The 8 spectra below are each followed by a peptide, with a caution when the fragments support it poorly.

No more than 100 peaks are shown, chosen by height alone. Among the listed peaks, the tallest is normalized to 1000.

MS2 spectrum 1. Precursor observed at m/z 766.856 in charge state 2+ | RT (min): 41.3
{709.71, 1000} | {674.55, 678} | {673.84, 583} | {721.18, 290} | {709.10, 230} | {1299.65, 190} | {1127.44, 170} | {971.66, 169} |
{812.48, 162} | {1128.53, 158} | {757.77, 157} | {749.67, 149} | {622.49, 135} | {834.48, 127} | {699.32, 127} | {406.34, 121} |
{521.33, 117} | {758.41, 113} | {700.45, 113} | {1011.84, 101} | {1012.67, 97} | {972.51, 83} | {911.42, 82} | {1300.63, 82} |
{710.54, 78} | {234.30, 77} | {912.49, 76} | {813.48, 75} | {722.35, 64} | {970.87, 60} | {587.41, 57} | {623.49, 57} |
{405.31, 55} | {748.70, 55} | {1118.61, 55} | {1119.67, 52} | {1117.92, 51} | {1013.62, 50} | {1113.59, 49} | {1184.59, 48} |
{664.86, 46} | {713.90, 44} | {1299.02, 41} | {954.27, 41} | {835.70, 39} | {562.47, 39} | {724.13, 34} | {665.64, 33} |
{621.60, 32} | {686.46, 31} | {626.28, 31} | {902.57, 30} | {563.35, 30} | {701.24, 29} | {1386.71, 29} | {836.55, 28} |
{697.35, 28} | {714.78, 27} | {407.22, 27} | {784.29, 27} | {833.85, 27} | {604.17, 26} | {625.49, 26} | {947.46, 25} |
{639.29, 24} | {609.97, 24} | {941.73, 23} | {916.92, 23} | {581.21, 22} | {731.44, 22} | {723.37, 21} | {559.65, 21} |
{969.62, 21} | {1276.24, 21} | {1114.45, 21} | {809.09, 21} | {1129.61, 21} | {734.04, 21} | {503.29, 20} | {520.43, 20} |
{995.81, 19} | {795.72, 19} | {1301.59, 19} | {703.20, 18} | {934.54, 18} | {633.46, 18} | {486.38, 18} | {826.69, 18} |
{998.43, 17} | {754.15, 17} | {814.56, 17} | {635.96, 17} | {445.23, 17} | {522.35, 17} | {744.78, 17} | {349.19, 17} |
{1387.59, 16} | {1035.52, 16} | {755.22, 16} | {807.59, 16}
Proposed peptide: DAPMFHIVTN(deam)GN(deam)SK
Match probability: 98%
Next best: none close
Modified residues: deamidation on N10 and deamidation on N12
Peak assignments: 709.71 is y13^2, 673.84 is y12^2, 721.18 is y7, 1299.65 is b12, 1127.44 is b10, 971.66 is y9, 812.48 is b7, 757.77 is prec-H2O^2, 622.49 is y6, 834.48 is y8, 699.32 is b6, 406.34 is y4, 521.33 is y5, 972.51 is y9 M+1, 911.42 is b8, 1300.63 is b12 M+1, 234.30 is y2, 813.48 is b7 M+1, 722.35 is y7 M+1, 623.49 is y6 M+1, 1118.61 is y10, 1184.59 is b11, 562.47 is b5, 1386.71 is b13, 407.22 is y4 M+1, 625.49 is y11^2, 503.29 is y5-H2O, 522.35 is y5 M+1, 1387.59 is b13 M+1

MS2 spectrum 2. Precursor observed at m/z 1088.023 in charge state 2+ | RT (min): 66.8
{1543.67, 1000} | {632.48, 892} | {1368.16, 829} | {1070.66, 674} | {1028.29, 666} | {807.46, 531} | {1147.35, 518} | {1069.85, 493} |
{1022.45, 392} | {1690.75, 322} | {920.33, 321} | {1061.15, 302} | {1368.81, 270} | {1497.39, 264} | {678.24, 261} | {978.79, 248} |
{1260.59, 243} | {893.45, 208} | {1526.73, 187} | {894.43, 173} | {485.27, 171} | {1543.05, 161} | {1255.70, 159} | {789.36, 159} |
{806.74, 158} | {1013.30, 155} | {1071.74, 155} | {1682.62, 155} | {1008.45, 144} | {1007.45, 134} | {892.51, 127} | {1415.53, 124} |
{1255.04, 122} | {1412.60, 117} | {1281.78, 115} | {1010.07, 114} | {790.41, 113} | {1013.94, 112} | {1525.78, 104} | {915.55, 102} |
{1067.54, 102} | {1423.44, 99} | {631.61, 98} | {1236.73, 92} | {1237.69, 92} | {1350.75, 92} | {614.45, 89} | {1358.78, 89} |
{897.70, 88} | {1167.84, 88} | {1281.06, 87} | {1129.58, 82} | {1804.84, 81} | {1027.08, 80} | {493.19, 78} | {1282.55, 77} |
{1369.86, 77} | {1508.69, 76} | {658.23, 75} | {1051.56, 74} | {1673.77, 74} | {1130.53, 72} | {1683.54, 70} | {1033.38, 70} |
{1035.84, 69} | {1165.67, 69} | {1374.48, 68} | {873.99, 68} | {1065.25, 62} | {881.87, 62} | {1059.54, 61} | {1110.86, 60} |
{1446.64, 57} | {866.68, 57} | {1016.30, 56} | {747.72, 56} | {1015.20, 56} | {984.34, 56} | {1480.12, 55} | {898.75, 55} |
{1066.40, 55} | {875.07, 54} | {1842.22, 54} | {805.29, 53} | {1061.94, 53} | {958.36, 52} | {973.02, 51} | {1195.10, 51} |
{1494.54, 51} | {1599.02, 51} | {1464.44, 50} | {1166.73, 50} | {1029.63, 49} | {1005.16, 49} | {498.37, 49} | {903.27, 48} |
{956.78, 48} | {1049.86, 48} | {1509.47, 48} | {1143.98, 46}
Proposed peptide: (fo)-ITQNFPGEINLIENAC(cam)NSL
Match probability: 85%
Next best: something unlisted - 15%
Modified residues: formylation on the N-terminus and carbamidomethylation on C16
Peak assignments: 1543.67 is y14, 632.48 is b5, 1028.29 is b9, 807.46 is y7, 1147.35 is y10, 1690.75 is y15, 920.33 is y8, 1368.81 is b12, 678.24 is y6, 1260.59 is y11, 1526.73 is y14-NH3, 485.27 is b4, 1255.70 is b11, 789.36 is y7-H2O, 1682.62 is b15, 1525.78 is y14-H2O, 915.55 is b8, 1350.75 is b12-H2O, 1129.58 is y10-H2O, 1804.84 is y16, 493.19 is y4, 1369.86 is b12 M+1, 1673.77 is y15-NH3, 1683.54 is b15 M+1, 1033.38 is y9, 1446.64 is y13, 903.27 is y8-NH3

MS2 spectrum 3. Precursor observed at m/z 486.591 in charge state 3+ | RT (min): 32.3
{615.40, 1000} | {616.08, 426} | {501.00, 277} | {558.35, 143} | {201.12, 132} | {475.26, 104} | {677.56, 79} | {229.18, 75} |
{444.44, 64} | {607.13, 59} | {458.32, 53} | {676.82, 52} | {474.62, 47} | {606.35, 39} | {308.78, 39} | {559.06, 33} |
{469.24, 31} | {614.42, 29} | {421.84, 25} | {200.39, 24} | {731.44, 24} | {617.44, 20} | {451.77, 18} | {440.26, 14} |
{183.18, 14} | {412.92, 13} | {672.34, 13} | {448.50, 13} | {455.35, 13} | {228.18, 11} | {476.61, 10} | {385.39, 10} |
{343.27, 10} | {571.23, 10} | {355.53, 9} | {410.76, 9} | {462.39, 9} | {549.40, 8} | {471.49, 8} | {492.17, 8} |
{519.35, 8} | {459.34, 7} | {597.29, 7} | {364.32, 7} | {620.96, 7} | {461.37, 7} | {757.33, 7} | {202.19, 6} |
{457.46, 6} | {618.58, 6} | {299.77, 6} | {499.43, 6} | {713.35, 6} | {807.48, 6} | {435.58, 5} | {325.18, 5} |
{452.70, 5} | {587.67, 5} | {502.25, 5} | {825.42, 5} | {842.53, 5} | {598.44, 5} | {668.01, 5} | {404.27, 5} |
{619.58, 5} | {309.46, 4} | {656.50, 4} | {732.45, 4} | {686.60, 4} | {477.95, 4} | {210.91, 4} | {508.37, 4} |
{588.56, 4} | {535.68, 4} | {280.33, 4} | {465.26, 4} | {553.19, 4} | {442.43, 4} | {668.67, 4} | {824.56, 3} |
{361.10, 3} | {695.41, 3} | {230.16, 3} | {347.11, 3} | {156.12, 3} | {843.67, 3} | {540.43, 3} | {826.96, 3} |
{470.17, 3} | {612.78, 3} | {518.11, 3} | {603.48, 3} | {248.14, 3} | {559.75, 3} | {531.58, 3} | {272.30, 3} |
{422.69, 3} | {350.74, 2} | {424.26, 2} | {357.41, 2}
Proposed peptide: N(deam)LNDIRDPGTLTK
Match probability: 85%
Next best: NLN(deam)DIRDPGTLTK - 5%
Same sequence; the site is what is uncertain.
Modified residues: deamidation on N1
Peak assignments under the best match: 615.40 is y11^2, 501.00 is y9^2, 558.35 is y10^2, 201.12 is a2, 229.18 is b2, 458.32 is b4, 308.78 is y6^2, 421.84 is b7^2, 731.44 is y7, 459.34 is b4 M+1, 732.45 is y7 M+1

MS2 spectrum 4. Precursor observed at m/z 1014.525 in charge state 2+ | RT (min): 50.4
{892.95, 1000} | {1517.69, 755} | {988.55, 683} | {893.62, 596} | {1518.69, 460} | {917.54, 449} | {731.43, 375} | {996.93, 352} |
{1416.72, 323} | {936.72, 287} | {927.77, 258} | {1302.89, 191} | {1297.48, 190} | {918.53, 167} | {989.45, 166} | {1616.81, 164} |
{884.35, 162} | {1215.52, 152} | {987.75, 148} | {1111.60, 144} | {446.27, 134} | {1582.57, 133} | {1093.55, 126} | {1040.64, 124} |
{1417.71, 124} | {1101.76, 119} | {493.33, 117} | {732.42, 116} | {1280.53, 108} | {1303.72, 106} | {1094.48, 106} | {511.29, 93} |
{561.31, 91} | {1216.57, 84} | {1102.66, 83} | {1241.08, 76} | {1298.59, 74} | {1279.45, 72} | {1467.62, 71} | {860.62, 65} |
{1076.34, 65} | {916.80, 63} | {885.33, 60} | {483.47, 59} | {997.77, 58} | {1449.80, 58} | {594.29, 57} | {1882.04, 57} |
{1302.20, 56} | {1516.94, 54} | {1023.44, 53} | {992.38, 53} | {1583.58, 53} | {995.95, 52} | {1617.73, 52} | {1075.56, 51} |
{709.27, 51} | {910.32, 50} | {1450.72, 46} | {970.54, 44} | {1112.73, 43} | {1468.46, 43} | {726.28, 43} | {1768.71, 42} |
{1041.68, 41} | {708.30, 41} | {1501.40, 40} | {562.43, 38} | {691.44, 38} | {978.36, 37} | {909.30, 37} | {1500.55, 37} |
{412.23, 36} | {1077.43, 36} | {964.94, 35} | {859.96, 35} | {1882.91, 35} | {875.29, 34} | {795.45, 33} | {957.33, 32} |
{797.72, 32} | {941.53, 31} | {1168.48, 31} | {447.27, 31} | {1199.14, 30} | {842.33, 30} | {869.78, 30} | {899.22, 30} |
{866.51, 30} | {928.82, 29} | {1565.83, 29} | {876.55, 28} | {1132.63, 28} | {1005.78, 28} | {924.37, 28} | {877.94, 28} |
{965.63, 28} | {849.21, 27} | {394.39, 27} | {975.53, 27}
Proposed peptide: VGSPAVTNSNIAGQ(deam)GLDWLK
Match probability: 99%
Next best: none close
Modified residues: deamidation on Q14
Peak assignments: 892.95 is y17^2, 1517.69 is y14, 988.55 is y9, 1518.69 is y14 M+1, 917.54 is y8, 731.43 is y6, 1416.72 is y13, 936.72 is y18^2, 927.77 is y18-H2O^2 or b10, 1302.89 is y12, 1297.48 is b14, 918.53 is y8 M+1, 989.45 is y9 M+1, 1616.81 is y15, 1215.52 is y11, 1111.60 is b12, 446.27 is y3, 1582.57 is b17, 1093.55 is b12-H2O, 1040.64 is b11, 1417.71 is y13 M+1, 1101.76 is y10, 493.33 is b6-H2O, 732.42 is y6 M+1, 1280.53 is b14-NH3, 1303.72 is y12 M+1, 1094.48 is b12-H2O M+1, 511.29 is b6, 561.31 is y4, 1216.57 is y11 M+1, 1102.66 is y10 M+1, 1298.59 is b14 M+1, 1467.62 is b16, 860.62 is y7, 1449.80 is b16-H2O, 594.29 is b7-H2O, 1882.04 is b19, 1023.44 is b11-NH3, 1583.58 is b17 M+1, 1617.73 is y15 M+1, 709.27 is b8-NH3, 910.32 is b10-NH3, 970.54 is y9-H2O, 1112.73 is b12 M+1, 1468.46 is b16 M+1, 726.28 is b8, 1768.71 is b18, 1041.68 is b11 M+1, 708.30 is b8-H2O, 562.43 is y4 M+1, 412.23 is b5, 1882.91 is b19 M+1, 795.45 is b9-H2O, 1168.48 is b13, 447.27 is y3 M+1, 1565.83 is b17-NH3, 394.39 is b5-H2O

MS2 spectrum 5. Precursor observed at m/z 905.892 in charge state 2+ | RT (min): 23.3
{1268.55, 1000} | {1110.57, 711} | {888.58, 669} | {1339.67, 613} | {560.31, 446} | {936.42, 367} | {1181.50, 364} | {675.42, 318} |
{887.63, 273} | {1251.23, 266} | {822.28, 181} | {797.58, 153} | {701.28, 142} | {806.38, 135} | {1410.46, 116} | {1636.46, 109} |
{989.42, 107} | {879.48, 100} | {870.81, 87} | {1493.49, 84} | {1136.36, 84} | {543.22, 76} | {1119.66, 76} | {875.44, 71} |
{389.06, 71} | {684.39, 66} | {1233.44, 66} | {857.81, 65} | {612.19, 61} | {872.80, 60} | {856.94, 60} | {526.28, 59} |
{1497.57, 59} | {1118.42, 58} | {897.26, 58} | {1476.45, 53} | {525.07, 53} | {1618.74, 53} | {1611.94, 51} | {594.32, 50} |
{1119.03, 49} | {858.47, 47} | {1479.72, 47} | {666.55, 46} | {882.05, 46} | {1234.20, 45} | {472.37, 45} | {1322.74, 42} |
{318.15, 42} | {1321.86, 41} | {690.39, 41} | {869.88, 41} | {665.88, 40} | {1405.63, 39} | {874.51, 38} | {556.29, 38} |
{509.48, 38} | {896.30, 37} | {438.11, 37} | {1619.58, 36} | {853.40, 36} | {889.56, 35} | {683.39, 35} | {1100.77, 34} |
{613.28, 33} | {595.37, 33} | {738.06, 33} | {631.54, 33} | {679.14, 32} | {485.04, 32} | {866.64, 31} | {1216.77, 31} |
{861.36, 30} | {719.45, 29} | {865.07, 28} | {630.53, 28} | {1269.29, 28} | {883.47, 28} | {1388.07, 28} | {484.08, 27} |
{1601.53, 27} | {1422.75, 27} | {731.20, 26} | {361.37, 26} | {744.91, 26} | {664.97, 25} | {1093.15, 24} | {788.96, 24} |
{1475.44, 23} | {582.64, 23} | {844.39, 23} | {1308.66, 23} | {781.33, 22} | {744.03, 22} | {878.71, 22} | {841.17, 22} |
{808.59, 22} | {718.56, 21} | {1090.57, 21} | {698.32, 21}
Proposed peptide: no confident match

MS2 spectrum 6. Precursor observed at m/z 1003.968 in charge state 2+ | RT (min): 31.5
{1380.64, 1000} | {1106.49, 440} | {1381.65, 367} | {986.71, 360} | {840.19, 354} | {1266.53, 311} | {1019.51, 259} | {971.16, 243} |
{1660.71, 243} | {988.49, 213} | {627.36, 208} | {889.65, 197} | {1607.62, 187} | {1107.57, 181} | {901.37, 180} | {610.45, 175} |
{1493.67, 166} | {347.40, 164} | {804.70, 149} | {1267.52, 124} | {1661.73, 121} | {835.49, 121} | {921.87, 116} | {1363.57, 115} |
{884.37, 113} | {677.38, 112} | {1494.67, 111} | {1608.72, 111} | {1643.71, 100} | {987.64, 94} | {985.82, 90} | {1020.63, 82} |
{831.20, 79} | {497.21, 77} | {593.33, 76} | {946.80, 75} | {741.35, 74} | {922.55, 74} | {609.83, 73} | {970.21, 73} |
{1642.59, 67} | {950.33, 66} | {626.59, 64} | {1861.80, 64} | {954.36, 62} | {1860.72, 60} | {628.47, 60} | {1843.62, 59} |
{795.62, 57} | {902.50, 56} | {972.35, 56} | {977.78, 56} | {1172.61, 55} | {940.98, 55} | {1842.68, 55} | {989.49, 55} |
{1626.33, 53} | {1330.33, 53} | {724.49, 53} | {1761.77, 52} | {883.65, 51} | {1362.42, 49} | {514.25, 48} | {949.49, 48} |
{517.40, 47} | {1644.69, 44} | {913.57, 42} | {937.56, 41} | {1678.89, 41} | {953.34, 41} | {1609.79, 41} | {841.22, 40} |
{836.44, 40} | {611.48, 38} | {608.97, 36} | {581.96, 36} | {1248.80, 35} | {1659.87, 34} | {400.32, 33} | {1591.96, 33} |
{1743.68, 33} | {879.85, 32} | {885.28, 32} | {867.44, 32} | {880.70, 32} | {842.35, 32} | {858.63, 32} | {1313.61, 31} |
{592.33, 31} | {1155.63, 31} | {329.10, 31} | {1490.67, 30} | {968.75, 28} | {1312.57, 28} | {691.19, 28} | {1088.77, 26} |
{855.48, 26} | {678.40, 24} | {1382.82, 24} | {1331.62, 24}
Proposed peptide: NN(deam)VANINC(cam)SPSGTC(cam)GITVK
Match probability: 65%
Next best: N(deam)NVANINC(cam)SPSGTC(cam)GITVK - 30%
Same sequence; the site is what is uncertain.
Peak assignments under the best match: 1380.64 is y13, 1106.49 is y11, 1381.65 is y13 M+1, 840.19 is y16^2, 1266.53 is y12, 1019.51 is y10, 1660.71 is b16, 988.49 is b9, 627.36 is b6, 889.65 is y17^2, 1607.62 is y15, 1107.57 is y11 M+1, 901.37 is b8, 610.45 is b6-NH3, 1493.67 is y14, 347.40 is y3, 804.70 is y15^2, 1267.52 is y12 M+1, 1661.73 is b16 M+1, 835.49 is y8, 1363.57 is y13-NH3, 884.37 is b8-NH3, 677.38 is y6, 1494.67 is y14 M+1, 1608.72 is y15 M+1, 1643.71 is b16-NH3, 1020.63 is y10 M+1, 497.21 is b5-NH3, 741.35 is b7, 922.55 is y9, 1642.59 is b16-H2O, 1861.80 is b18 M+1, 1860.72 is b18, 628.47 is b6 M+1, 1843.62 is b18-H2O M+1, 902.50 is b8 M+1, 1172.61 is b11, 1842.68 is b18-H2O, 989.49 is b9 M+1, 724.49 is b7-NH3, 1761.77 is b17, 514.25 is b5, 517.40 is y5, 1644.69 is b16-NH3 M+1, 1678.89 is y16, 836.44 is y8 M+1, 611.48 is b6-NH3 M+1, 400.32 is b4, 1743.68 is b17-H2O, 885.28 is b8-NH3 M+1, 1313.61 is b13-NH3, 329.10 is b3, 1490.67 is b14, 1312.57 is b13-H2O, 678.40 is y6 M+1

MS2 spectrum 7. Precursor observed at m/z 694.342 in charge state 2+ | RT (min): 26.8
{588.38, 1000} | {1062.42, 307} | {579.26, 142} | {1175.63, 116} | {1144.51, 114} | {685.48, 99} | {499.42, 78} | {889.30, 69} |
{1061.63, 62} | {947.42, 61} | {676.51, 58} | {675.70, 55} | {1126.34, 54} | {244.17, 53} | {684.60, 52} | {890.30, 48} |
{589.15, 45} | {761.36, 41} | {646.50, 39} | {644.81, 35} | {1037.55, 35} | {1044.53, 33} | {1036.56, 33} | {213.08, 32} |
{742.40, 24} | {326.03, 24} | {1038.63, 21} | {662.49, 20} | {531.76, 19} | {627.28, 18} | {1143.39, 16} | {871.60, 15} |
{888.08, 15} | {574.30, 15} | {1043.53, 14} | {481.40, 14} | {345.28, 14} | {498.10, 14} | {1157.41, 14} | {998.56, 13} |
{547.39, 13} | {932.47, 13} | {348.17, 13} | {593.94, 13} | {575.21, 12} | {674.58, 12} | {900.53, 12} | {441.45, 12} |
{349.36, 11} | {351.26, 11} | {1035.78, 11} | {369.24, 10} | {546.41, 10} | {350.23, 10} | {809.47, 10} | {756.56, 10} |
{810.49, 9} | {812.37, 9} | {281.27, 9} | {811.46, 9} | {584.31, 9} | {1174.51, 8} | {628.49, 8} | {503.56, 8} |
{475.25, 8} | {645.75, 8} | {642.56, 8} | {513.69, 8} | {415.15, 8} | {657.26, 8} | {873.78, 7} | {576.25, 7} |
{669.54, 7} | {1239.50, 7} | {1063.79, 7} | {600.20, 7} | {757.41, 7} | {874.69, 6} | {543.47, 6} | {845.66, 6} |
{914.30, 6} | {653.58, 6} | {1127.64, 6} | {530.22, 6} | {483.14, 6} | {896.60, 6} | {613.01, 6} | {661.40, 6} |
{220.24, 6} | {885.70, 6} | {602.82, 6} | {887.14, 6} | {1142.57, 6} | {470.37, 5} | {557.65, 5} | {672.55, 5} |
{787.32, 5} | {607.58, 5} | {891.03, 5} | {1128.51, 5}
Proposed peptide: VIIN(deam)GEN(deam)M(ox)PGTPK
Match probability: 99%
Next best: none close
Modified residues: deamidation on N4, deamidation on N7 and oxidation on M8
Peak assignments: 588.38 is y11^2, 1062.42 is y10, 579.26 is y11-H2O^2, 1175.63 is y11, 1144.51 is b11, 685.48 is prec-H2O^2, 499.42 is y5, 889.30 is b8, 947.42 is y9, 1126.34 is b11-H2O, 244.17 is y2, 761.36 is y7, 646.50 is y6, 644.81 is y12^2, 1044.53 is y10-H2O, 213.08 is b2, 742.40 is b7, 326.03 is b3

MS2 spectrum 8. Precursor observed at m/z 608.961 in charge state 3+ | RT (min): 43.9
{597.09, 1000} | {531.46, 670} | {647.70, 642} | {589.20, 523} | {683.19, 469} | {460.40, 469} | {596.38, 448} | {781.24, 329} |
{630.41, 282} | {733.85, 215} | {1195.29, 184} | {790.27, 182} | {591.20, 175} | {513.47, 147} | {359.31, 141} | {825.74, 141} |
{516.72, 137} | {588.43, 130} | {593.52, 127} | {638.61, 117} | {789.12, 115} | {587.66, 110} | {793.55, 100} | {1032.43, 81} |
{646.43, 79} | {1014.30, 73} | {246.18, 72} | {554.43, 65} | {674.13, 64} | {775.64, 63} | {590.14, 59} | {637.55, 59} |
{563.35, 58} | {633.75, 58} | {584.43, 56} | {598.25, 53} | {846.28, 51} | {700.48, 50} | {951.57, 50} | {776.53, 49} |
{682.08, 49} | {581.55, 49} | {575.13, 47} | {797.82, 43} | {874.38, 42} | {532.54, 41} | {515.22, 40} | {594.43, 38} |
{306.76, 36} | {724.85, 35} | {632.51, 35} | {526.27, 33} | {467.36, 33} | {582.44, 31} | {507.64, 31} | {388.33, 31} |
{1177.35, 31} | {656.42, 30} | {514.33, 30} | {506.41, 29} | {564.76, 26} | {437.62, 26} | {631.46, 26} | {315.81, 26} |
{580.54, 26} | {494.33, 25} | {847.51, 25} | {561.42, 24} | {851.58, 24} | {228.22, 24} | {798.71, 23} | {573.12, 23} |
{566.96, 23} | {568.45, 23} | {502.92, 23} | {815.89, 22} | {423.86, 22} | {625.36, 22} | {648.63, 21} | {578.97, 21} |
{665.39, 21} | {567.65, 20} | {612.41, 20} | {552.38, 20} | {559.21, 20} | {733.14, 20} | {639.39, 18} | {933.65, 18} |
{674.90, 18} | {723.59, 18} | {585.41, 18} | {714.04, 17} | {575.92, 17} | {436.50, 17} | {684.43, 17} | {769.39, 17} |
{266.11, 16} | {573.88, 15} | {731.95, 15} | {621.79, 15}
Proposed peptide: LNGNDWC(pam)GTYVATIAR
Match probability: 90%
Next best: none close
Modified residues: propionamide on C7
Peak assignments: 531.46 is y5, 647.70 is b11^2, 589.20 is b10-H2O^2, 683.19 is b12^2, 460.40 is y4, 781.24 is b14-H2O^2, 630.41 is y6, 733.85 is b13^2, 790.27 is b14^2 or y14-H2O^2, 513.47 is y5-H2O, 359.31 is y3, 825.74 is b15^2, 516.72 is b9^2, 793.55 is y7, 1032.43 is b9, 246.18 is y2, 563.35 is y10^2, 700.48 is b6, 951.57 is y9, 874.38 is b7, 532.54 is y5 M+1, 656.42 is y11^2, 631.46 is y6 M+1, 612.41 is y6-H2O

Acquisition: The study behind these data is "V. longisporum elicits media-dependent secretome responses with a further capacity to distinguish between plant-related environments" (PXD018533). The sample was taken from Verticillium longisporum. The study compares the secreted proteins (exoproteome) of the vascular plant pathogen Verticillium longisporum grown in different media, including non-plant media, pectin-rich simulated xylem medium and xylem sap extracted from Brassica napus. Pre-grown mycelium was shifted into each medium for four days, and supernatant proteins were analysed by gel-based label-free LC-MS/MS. The sample: strain: Vl43; material: culture supernatant (exoproteome); medium: simulated xylem medium; time: 4 days in test medium after 4 days pre-culture. The digestion used trypsin. Mass spectrometer LTQ Orbitrap Velos, fragmentation CID. The fragment scans are low resolution (about ±0.5 m/z).